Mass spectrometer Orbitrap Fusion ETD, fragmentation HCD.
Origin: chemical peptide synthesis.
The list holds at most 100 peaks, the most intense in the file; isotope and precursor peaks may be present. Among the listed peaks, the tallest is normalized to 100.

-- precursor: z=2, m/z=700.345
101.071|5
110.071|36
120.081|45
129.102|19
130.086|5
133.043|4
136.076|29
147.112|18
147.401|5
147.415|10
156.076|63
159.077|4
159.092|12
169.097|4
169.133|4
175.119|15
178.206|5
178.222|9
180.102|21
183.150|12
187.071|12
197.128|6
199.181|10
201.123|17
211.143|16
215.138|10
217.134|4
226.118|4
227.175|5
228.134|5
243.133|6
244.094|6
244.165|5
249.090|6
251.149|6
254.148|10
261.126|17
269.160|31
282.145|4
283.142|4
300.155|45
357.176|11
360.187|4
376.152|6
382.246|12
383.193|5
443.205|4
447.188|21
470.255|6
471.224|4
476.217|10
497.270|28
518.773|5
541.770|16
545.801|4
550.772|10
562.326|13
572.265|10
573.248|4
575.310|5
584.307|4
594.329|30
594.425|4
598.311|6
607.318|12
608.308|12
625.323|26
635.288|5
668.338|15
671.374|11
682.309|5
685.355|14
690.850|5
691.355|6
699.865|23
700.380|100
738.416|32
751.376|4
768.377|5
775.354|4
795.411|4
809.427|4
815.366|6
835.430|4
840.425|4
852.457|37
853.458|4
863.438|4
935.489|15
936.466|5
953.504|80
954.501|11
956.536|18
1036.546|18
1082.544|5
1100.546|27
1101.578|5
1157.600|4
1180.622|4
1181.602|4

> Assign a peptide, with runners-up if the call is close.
{"ADIM(+15.99)TNLQDIIH": 0.99}

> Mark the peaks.
156.08 -> y1, 269.16 -> y2, 382.25 -> y3, 497.27 -> y4, 625.32 -> y5, 738.42 -> y6, 852.46 -> y7, 953.50 -> y8, 1100.55 -> y9, 550.77 -> y9++, 607.32 -> y10++, 187.07 -> b2, 300.16 -> b3, 447.19 -> b4, 775.35 -> b7, 251.15 -> y2-H2O, 608.31 -> y5-NH3, 835.43 -> y7-NH3, 935.49 -> y8-H2O, 936.47 -> y8-NH3, 1036.55 -> y9-CH4SO, 1082.54 -> y9-H2O, 518.77 -> y9-CH4SO++, 541.77 -> y9-H2O++, 575.31 -> y10-CH4SO++, 598.31 -> y10-H2O++, 282.15 -> b3-H2O, 383.19 -> b4-CH4SO, 1180.62 -> b11-CH4SO, 159.08 -> a2, 668.34 -> parent-CH4SO++, 199.18 -> int II-CO, 227.18 -> int II, 228.13 -> int NL, 244.09 -> int QD, 249.09 -> int M(+15.99)T, 261.13 -> int IM(+15.99), 357.18 -> int LQD, 376.15 -> int DIM(+15.99), 470.26 -> int LQDI, 471.22 -> int NLQD, 476.22 -> int IM(+15.99)TN, 101.07 -> immonium Q, 110.07 -> immonium H, 853.46 -> y7 isotope, 954.50 -> y8 isotope

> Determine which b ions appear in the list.
b2, b3, b4 and b7.

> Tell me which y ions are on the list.
y1, y2, y3, y4, y5, y6, y7, y8, y9 and y10.